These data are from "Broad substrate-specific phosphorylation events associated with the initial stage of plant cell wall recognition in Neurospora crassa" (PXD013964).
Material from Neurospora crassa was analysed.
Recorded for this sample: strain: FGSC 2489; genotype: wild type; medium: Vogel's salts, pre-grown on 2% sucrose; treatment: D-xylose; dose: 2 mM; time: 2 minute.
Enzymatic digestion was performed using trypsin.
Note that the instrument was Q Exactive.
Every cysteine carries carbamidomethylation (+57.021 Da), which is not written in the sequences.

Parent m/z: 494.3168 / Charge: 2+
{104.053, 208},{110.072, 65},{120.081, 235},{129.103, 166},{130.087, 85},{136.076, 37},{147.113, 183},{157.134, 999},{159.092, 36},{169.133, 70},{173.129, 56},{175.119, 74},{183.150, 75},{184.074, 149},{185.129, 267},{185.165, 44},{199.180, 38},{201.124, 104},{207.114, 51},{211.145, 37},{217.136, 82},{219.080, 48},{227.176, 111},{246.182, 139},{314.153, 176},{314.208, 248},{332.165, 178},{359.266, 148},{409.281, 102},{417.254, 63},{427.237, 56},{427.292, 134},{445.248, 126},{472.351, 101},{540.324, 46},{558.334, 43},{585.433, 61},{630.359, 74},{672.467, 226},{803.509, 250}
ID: ALMSLLLVK, probability 0.99
PTMs: none | Chemical formula: C46H86N10O11S | Theoretical neutral mass: 986.6198 Da | Mass error: -0.8 ppm | Share of listed intensity explained: 75% | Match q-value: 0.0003 | Residues whose order the peaks leave open: A1-L2
Fragment ions:
* 104.053 = imm. M
* 129.103 = y1-H2O
* 130.087 = y1-NH3
* 147.113 = y1
* 157.134 = a2
* 173.129 = internal SL-CO
* 185.129 = b2
* 199.180 = internal LL-CO
* 201.124 = internal SL
* 219.080 = internal MS
* 227.176 = internal LL
* 246.182 = y2
* 314.153 = internal LMS-H2O
* 314.208 = internal SLL
* 332.165 = internal LMS
* 359.266 = y3
* 427.292 = internal SLLL
* 445.248 = internal LMSL
* 472.351 = y4
* 585.433 = y5
* 672.467 = y6
* 803.509 = y7